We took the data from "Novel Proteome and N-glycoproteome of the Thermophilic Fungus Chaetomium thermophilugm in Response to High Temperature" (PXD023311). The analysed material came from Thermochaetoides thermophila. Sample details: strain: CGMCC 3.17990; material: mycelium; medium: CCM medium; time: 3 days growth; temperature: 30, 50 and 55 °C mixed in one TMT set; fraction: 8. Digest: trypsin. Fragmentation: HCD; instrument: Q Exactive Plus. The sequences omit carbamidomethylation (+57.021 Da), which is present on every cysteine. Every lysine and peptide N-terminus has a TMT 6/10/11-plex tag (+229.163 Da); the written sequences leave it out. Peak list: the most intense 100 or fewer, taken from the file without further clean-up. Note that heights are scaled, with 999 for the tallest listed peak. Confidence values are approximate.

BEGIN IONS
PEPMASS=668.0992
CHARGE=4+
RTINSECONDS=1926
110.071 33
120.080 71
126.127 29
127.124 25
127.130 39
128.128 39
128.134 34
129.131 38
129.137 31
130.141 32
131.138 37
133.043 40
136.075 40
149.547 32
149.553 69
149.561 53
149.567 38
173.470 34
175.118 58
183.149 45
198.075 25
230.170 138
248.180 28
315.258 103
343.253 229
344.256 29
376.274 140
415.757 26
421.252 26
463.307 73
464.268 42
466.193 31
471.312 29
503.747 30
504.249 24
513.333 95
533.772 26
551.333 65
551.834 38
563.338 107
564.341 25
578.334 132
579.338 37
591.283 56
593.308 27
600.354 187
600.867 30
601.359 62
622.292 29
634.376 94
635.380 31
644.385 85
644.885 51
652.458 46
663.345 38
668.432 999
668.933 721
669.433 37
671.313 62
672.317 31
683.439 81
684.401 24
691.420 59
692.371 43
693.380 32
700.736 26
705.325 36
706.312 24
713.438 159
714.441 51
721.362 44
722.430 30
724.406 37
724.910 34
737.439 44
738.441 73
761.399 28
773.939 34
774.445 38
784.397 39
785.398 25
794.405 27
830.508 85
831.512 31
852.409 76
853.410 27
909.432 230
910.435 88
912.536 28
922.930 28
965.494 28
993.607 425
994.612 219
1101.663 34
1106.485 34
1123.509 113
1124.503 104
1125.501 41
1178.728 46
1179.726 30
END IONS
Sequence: IQEIIGEAVQHVPSSFNSQSNR (99%)
Modified residues: only the fixed ones
Elemental formula: C112[13C]4H186N33[15N]O38
Calculated mass: 2668.3772 Da
Matched intensity: 27%
Bonds covered: 9 of 21
Residues whose order the peaks leave open: I5-H11, P13-F16, S18-N21
Assignments: 110.071 is imm. H, 120.080 is imm. F, 126.127 is reporter ion, 127.124 is reporter ion, 127.130 is reporter ion, 128.128 is reporter ion, 128.134 is reporter ion, 129.131 is reporter ion, 129.137 is reporter ion, 130.141 is reporter ion, 131.138 is reporter ion, 175.118 is y1, 230.170 is whole tag, 315.258 is a1, 343.253 is b1, 344.256 is b1 M+1, 471.312 is b2, 591.283 is y5, 600.354 is b3, 601.359 is b3 M+1, 671.313 is y12-H2O++, 705.325 is y6, 713.438 is b4, 714.441 is b4 M+1, 724.406 is b11++, 724.910 is b11++ M+1, 773.939 is b12++, 774.445 is b12++ M+1, 1106.485 is y10-NH3, 1123.509 is y10, 1124.503 is y10 M+1, 1125.501 is y10 M+2